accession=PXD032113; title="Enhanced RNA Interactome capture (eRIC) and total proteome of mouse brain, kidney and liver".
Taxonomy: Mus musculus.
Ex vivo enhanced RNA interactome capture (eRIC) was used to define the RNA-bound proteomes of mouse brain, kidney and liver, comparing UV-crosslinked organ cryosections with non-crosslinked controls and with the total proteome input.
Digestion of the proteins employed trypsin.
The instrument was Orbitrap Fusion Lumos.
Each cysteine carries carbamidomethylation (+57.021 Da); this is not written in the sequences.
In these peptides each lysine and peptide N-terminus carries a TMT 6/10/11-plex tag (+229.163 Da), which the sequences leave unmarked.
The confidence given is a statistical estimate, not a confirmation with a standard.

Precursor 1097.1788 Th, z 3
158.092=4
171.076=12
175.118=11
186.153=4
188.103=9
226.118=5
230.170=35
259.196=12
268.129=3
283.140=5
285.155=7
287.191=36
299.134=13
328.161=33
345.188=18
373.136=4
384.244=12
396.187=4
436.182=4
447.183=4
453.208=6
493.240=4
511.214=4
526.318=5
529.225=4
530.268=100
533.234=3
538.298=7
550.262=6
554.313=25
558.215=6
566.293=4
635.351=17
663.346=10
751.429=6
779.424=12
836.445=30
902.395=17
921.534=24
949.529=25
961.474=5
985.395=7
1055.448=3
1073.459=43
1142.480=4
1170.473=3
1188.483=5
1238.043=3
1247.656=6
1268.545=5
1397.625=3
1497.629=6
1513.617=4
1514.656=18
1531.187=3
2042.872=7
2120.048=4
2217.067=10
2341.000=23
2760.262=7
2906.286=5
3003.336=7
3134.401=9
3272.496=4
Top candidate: GPP(ox)GPQGLP(ox)GQP(ox)GTAGEP(ox)GRDGNP(ox)GSDGQP(ox)GR
Estimated confidence: 40%
Alternatives: none in contention
Annotated peaks:
158.092=4 y1-NH3
171.076=12 internal-P(ox)G
175.118=11 y1
186.153=4 none
188.103=9 none
226.118=5 internal-PQ
230.170=35 whole tag
259.196=12 a1
268.129=3 internal-PP(ox)G
283.140=5 internal-GPQ
285.155=7 none
287.191=36 b1
299.134=13 internal-P(ox)GQ
328.161=33 y3-NH3
345.188=18 y3
373.136=4 internal-P(ox)GSD
384.244=12 b2
396.187=4 internal-P(ox)GPQ
436.182=4 none
447.183=4 none
453.208=6 internal-P(ox)GPQG
493.240=4 internal-PP(ox)GPQ
511.214=4 none
526.318=5 a4
529.225=4 internal-P(ox)GTAGE
530.268=100 y5
533.234=3 none
538.298=7 none
550.262=6 internal-PP(ox)GPQG
554.313=25 b4
558.215=6 internal-P(ox)GSDGQ
566.293=4 internal-P(ox)GPQGL
635.351=17 none
663.346=10 none
751.429=6 a6
779.424=12 b6
836.445=30 b7
902.395=17 y9
921.534=24 a8
949.529=25 b8
961.474=5 none
985.395=7 none
1055.448=3 y11-H2O
1073.459=43 y11
1142.480=4 none
1170.473=3 y12-H2O
1188.483=5 y12
1238.043=3 none
1247.656=6 b11
1268.545=5 none
1397.625=3 none
1497.629=6 y15-NH3
1513.617=4 none
1514.656=18 y15
1531.187=3 none
2042.872=7 y21
2120.048=4 none
2217.067=10 b21
2341.000=23 y24
2760.262=7 b27
2906.286=5 y30
3003.336=7 y31
3134.401=9 none
3272.496=4 none